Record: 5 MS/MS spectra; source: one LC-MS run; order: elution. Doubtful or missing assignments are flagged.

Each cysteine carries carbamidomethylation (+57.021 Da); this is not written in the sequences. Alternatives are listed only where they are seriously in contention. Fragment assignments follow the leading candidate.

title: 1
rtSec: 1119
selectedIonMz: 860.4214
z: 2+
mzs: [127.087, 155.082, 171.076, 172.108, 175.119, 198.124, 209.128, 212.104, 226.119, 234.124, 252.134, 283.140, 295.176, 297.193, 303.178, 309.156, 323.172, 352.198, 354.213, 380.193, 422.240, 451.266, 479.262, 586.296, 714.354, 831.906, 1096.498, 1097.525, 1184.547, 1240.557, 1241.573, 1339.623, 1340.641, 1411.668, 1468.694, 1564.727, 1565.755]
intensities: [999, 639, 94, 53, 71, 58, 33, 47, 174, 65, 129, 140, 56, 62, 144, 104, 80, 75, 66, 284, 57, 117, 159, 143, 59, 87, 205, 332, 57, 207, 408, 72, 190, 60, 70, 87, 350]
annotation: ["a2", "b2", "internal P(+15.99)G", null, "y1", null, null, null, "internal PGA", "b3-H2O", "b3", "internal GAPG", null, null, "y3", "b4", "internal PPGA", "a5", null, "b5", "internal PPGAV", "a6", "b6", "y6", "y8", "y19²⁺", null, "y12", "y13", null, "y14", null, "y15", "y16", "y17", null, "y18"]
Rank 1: GPPGAVGSP(+15.99)GVNGAPGEAGR
Confidence: 70%
Close rivals: none

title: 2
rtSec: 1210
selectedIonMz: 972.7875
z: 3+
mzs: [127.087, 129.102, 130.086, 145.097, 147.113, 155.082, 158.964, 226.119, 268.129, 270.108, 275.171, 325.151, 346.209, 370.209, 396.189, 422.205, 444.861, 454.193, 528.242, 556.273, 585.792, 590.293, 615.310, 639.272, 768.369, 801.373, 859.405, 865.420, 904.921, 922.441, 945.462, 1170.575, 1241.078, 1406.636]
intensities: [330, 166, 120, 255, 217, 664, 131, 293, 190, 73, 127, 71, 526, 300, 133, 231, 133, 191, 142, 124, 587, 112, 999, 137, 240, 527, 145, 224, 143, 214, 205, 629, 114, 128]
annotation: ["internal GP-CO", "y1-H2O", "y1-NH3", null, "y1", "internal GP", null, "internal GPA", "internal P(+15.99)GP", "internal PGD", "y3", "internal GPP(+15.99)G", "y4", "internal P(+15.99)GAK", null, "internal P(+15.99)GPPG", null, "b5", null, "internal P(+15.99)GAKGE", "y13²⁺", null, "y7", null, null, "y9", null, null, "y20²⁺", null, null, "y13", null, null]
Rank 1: GEP(+15.99)GPPGPAGFAGPP(+15.99)GADGQP(+15.99)GAKGEPGDAGAK
Confidence: 25%
Close rivals: GEPGPP(+15.99)GPAGFAGPP(+15.99)GADGQP(+15.99)GAKGEPGDAGAK [10%]

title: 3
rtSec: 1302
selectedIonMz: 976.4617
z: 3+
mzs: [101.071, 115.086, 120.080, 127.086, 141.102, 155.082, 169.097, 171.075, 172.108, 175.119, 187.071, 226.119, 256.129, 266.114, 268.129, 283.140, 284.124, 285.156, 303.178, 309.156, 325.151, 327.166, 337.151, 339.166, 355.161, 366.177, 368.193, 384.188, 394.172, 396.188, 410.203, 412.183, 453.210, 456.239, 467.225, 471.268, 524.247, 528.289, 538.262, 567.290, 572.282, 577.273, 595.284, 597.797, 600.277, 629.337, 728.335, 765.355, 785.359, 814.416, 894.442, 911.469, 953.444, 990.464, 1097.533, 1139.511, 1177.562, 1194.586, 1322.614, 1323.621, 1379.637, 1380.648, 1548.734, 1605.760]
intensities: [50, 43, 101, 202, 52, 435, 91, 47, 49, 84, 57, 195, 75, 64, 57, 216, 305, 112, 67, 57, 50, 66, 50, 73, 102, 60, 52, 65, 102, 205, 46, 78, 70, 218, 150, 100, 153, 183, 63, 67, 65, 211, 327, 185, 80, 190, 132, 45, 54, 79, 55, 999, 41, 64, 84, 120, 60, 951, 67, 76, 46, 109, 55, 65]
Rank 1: unidentified

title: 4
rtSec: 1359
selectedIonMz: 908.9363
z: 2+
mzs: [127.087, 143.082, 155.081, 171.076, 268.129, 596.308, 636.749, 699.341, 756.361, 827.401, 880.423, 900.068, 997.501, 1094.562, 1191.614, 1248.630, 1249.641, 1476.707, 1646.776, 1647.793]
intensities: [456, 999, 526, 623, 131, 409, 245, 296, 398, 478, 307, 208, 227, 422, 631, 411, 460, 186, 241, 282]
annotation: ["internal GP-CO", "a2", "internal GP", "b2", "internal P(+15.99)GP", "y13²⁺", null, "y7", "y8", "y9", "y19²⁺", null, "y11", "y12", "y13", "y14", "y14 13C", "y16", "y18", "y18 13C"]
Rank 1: GP(+15.99)P(+15.99)GPMGPPGLAGPPGESGR
Confidence: 30%
Close rivals: GP(+15.99)P(+15.99)GPMGPPGIAGPPGESGR [30%]; GPP(+15.99)GPM(+15.99)GPPGLAGPPGESGR [5%]; GPP(+15.99)GP(+15.99)MGPPGLAGPPGESGR [5%]

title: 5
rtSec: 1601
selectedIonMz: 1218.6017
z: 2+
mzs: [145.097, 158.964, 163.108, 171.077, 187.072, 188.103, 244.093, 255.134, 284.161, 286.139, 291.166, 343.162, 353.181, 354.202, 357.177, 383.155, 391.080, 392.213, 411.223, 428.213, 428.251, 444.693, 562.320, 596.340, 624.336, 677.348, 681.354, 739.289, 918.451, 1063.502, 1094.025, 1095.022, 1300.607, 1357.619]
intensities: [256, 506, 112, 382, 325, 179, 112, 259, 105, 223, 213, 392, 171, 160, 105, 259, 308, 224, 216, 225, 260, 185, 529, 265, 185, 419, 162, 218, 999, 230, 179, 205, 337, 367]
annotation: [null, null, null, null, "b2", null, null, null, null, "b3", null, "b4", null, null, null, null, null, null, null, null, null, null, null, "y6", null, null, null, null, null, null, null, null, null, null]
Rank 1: GEVGAPGSKGEAGPTGPMGAMGPLGPR at M+1
Confidence: 60%
Close rivals: none

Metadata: The sample derives from Homo sapiens. Human Achilles (energy storing) and anterior tibialis (positional) tendons from middle-aged and old donors were compared. Interfascicular matrix and fascicle regions were laser-captured separately for proteomics to test whether Achilles IFM is specialised and changes with ageing. Experimental condition: material: Achilles tendon; extract: fascicle (laser capture). Digestion enzyme: trypsin. Run on Q Exactive.